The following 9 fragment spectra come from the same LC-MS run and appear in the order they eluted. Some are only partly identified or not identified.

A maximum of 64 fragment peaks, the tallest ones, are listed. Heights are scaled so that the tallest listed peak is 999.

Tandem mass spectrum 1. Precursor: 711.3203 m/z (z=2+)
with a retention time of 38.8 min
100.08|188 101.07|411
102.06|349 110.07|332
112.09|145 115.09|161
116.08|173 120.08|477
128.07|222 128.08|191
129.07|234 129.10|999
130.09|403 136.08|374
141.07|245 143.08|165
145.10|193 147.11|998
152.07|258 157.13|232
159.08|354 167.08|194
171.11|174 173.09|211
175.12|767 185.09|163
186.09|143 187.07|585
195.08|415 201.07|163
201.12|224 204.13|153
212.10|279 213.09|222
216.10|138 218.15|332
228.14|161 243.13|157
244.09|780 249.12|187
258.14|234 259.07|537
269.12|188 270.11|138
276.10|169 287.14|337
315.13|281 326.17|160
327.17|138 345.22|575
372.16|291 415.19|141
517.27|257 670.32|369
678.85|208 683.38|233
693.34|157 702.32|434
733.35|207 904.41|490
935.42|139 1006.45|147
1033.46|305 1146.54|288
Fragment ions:
  147.11 y1
  218.15 y2
  935.42 y8
  1006.45 y9
  187.07 b2
  244.09 b3
  315.13 b4
  129.10 y1-H2O
  130.09 y1-NH3
  201.12 y2-NH3
  159.08 a2
  216.10 a3
  287.14 a4
  101.07 imm. Q
  102.06 imm. E
Potential peptides:
1) GEGATANEQAGW[+31.9898]AK | likely
Neutral mass: 1420.626 Da

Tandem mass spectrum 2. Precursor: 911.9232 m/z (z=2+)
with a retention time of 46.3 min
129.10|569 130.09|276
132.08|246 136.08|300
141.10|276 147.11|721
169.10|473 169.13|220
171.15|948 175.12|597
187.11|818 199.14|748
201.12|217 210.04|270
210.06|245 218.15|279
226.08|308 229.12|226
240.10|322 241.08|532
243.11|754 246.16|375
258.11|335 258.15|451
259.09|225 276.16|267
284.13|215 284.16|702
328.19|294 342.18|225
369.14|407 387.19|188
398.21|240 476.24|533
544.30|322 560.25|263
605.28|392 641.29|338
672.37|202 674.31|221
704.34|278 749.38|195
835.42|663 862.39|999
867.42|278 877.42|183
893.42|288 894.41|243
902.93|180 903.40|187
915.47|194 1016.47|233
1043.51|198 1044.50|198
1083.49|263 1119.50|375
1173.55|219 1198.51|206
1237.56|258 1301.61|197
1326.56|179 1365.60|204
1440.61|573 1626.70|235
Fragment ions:
  147.11 y1
  276.16 y2
  476.24 y4
  605.28 y5
  704.34 y6
  867.42 y7
  1083.49 y9
  1198.51 y10
  1326.56 y11
  1440.61 y12
  1626.70 y13
  862.39 y14++
  1119.50 b9
  560.25 b9++
  674.31 b11++
  129.10 y1-H2O
  130.09 y1-NH3
  258.15 y2-H2O
  387.19 y3-H2O
  169.13 a2
  903.40 parent-NH3++
  136.08 imm. Y
Potential peptides:
1) VPK[+58.0055]NQDSEYVEAEEK | likely
Neutral mass: 1821.832 Da

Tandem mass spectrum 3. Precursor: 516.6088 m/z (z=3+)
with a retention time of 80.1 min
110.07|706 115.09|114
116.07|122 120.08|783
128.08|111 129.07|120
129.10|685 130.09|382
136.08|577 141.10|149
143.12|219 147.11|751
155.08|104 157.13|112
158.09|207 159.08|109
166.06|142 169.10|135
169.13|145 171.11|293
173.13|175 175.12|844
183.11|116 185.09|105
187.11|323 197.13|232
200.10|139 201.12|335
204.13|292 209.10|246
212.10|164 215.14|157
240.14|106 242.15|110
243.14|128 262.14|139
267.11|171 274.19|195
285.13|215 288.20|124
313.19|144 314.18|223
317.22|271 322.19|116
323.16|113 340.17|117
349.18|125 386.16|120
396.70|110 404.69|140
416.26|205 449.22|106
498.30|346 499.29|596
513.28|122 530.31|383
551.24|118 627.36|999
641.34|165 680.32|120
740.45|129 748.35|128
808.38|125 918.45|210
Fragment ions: -
Potential peptides: unassigned
Neutral mass: 1546.805 Da

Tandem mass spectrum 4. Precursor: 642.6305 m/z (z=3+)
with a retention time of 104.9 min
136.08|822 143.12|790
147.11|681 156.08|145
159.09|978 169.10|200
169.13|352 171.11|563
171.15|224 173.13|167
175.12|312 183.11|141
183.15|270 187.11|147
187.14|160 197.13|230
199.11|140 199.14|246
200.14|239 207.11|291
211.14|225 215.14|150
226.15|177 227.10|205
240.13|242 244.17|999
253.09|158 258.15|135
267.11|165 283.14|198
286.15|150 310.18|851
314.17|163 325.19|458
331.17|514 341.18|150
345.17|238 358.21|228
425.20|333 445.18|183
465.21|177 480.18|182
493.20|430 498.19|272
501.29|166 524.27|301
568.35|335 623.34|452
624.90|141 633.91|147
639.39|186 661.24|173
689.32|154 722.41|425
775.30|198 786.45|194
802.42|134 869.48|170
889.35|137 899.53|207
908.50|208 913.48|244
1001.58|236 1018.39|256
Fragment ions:
  147.11 y1
  310.18 y2
  425.20 y3
  524.27 y4
  623.34 y5
  722.41 y6
  908.50 y7
  253.09 b2
  498.19 b5
  775.30 b7
  889.35 b8
  445.18 b8++
  1018.39 b9
  480.18 b5-H2O
  314.17 internal-VVD
  493.20 internal-TYNN
  136.08 imm. Y
  159.09 imm. W
Potential peptides:
1) HN[+0.9840]SGTYNNEWVVVDYK | confident
Modifications: deamidation on N2; Molecular formula: C86H120N22O29; Neutral mass: 1924.870 Da

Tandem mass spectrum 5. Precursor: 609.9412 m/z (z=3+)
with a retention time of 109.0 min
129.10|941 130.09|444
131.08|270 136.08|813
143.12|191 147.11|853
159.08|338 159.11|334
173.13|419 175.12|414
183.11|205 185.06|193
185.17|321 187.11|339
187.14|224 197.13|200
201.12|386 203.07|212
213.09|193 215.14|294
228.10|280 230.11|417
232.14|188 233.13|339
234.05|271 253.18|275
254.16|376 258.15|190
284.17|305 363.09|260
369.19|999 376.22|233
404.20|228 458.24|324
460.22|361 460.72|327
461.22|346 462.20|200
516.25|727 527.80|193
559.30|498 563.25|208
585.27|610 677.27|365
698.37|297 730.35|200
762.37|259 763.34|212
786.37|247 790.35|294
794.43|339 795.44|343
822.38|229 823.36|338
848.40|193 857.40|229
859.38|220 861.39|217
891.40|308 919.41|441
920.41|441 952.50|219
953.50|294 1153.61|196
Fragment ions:
  147.11 y1
  376.22 y3
  848.40 y7
  215.14 b2
  129.10 y1-H2O
  130.09 y1-NH3
  258.15 y2-NH3
  197.13 b2-H2O
  187.14 a2
Potential peptides:
1) TIMEVEEM[+15.9949]EEDVTQK picked at isotope +1 | possible
2) TIM[+15.9949]EVEEMEEDVTQK picked at isotope +1 | unlikely
Too few site-determining ions to place the modification firmly.
Neutral mass: 1826.802 Da (M+1 peak)

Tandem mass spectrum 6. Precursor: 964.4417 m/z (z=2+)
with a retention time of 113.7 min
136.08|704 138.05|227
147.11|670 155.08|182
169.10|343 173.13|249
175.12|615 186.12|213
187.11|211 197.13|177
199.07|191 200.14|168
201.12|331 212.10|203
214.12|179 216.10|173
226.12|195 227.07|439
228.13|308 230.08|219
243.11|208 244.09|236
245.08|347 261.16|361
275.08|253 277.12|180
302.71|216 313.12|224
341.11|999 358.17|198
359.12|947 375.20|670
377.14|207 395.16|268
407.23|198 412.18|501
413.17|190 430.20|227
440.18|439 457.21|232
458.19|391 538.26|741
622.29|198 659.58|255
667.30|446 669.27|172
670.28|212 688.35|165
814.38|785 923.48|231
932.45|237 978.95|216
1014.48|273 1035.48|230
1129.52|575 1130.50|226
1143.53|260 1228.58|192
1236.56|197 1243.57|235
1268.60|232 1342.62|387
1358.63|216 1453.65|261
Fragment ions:
  147.11 y1
  261.16 y2
  375.20 y3
  538.26 y4
  667.30 y5
  814.38 y6
  1014.48 y8
  1129.52 y9
  1228.58 y10
  1342.62 y11
  245.08 b2
  359.12 b3
  458.19 b4
  358.17 y3-NH3
  1453.65 y12-NH3
  227.07 b2-H2O
  341.11 b3-H2O
  440.18 b4-H2O
  1243.57 b11-H2O
  430.20 a4
  173.13 internal-SI-CO
  186.12 internal-NV-CO
  200.14 internal-VQ-CO
  201.12 internal-SI
  214.12 internal-NV
  228.13 internal-VQ
  230.08 internal-N[+0.9840]N
  243.11 internal-QN
  277.12 internal-FE
  136.08 imm. Y
Potential peptides:
1) EN[+0.9840]NVQNVDSIFEYNNK | likely
2) ENN[+0.9840]VQNVDSIFEYNNK | unlikely
Too few site-determining ions to place the modification firmly.
Neutral mass: 1926.869 Da

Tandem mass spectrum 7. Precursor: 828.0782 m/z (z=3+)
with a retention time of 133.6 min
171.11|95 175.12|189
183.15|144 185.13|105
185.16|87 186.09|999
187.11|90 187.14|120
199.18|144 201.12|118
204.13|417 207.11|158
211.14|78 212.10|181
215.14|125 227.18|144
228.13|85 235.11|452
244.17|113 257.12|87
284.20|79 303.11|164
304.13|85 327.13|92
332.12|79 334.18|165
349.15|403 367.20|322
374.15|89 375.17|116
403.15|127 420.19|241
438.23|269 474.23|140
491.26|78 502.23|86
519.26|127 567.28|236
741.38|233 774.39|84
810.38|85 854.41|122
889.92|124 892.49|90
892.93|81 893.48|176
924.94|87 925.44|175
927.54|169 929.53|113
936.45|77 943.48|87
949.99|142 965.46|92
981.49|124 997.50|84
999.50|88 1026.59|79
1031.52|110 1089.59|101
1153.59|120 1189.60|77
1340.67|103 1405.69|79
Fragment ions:
  204.13 y2
  367.20 y3
  438.23 y4
  567.28 y5
  997.50 y9
  1153.59 y11
  924.94 y19++
  981.49 y20++
  186.09 b2
  349.15 b3
  420.19 b4
  519.26 b5
  187.11 y2-NH3
  1089.59 y11-CH4SO
  892.93 y19-CH4SO++
  332.12 b3-NH3
  502.23 b5-NH3
  491.26 a5
  257.12 internal-AAGG
  284.20 internal-AVI
  303.11 internal-AAC[+57.0215]
  334.18 internal-YAV
  374.15 internal-AAC[+57.0215]A
  925.44 y19++ 13C
Potential peptides:
1) GQYAVIAAC[+57.0215]AAGGHGVGM[+15.9949]LIEAYGK picked at isotope +2 | probable
Modifications: carbamidomethylation on C9 and oxidation on M18; Molecular formula: C108H170N30O33S2; Neutral mass: 2481.213 Da (M+2 peak)

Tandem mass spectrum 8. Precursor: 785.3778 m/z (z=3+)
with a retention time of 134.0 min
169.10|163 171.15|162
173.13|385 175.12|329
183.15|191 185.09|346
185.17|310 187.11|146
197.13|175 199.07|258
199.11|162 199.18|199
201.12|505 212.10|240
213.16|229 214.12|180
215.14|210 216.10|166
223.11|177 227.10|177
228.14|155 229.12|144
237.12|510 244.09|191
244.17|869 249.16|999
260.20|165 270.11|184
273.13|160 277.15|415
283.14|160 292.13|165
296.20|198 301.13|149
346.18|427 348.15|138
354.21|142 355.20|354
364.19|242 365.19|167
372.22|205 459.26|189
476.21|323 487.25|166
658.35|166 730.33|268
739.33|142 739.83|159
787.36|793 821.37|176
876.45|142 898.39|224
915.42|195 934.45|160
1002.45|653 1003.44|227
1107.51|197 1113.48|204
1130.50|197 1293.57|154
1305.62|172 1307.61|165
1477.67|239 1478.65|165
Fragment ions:
  244.17 y2
  372.22 y3
  487.25 y4
  730.33 y6
  787.36 y7
  915.42 y8
  1002.45 y9
  1130.50 y10
  1293.57 y11
  1477.67 y13
  739.33 y13++
  277.15 b2
  364.19 b3
  876.45 b7
  354.21 y3-H2O
  355.20 y3-NH3
  898.39 y8-NH3
  1113.48 y10-NH3
  346.18 b3-H2O
  459.26 b4-H2O
  249.16 a2
  173.13 internal-LS-CO
  185.09 internal-PS
  185.17 internal-IV-CO
  201.12 internal-LS
  213.16 internal-IV
  214.12 internal-VN
  216.10 internal-QS
  244.09 internal-NE
  273.13 internal-NW-CO
  292.13 internal-YQ
  301.13 internal-NW
  348.15 internal-PSY
  476.21 internal-PSYQ
  739.83 y13++ 13C
Potential peptides:
1) YLSIVNWPSYQSQGNEDQPK picked at isotope +1 | confident
Modifications: none; Molecular formula: C105H153N27O35; Neutral mass: 2353.112 Da (M+1 peak)

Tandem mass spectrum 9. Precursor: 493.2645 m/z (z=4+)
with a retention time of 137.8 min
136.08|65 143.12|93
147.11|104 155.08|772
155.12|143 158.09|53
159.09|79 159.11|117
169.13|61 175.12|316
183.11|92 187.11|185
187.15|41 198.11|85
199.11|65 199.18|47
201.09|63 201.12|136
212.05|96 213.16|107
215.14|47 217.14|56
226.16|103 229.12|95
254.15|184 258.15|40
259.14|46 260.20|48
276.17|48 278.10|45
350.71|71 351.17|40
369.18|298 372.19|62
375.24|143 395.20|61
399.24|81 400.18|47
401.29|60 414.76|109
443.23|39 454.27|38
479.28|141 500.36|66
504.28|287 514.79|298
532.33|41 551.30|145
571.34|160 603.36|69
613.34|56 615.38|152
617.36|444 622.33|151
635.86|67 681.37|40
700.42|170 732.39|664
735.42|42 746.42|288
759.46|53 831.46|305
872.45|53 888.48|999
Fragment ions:
  175.12 y1
  414.76 y7++
  479.28 y8++
  514.79 y9++
  571.34 y10++
  635.86 y11++
  258.15 b2
  372.19 b3
  443.23 b4
  158.09 y1-NH3
  613.34 y5-NH3
Potential peptides:
1) AK[+58.0055]NAQEELAEVVEGLRR | unlikely
Neutral mass: 1969.029 Da

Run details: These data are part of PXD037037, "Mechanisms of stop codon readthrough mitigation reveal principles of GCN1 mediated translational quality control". Species listed for the study: Caenorhabditis elegans and Homo sapiens. The sample was digested using trypsin. Instrument: Q Exactive HF (fragmentation by HCD).